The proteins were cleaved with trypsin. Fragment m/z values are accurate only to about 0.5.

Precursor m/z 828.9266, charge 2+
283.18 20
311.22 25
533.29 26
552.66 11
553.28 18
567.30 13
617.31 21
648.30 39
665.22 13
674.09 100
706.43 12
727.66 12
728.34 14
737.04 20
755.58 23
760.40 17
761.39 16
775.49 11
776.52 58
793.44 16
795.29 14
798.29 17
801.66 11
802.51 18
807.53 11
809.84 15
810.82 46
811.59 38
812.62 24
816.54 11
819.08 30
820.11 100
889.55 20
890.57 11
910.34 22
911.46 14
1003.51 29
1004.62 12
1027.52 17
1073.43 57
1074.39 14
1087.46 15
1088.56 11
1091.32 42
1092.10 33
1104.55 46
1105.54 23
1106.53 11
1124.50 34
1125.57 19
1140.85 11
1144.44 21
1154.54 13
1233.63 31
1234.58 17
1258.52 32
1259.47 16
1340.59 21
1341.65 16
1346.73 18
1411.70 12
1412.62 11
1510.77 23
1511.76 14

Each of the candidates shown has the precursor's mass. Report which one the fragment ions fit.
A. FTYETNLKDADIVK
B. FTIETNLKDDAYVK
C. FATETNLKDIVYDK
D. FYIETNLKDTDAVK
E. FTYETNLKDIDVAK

It is D, FYIETNLKDTDAVK. Matches among the b and y ions: 4 for A, 7 for B, 4 for C, 19 for D and 3 for E.

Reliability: 0.99
Peaks accounted for: 283.18 a2 | 311.22 b2 | 533.29 y5 | 553.28 b4 | 617.31 y11++ | 648.30 y6 | 674.09 y12++ | 706.43 b12++ | 755.58 y13++ | 776.52 y7 | 820.11 p-H2O++ | 889.55 y8 | 890.57 y8 M+1 | 1003.51 y9 | 1004.62 y9 M+1 | 1104.55 y10 | 1105.54 y10 M+1 | 1124.50 b9 | 1125.57 b9 M+1 | 1233.63 y11 | 1234.58 y11 M+1 | 1340.59 b11 | 1341.65 b11 M+1 | 1346.73 y12 | 1411.70 b12 | 1412.62 b12 M+1 | 1510.77 b13 | 1511.76 b13 M+1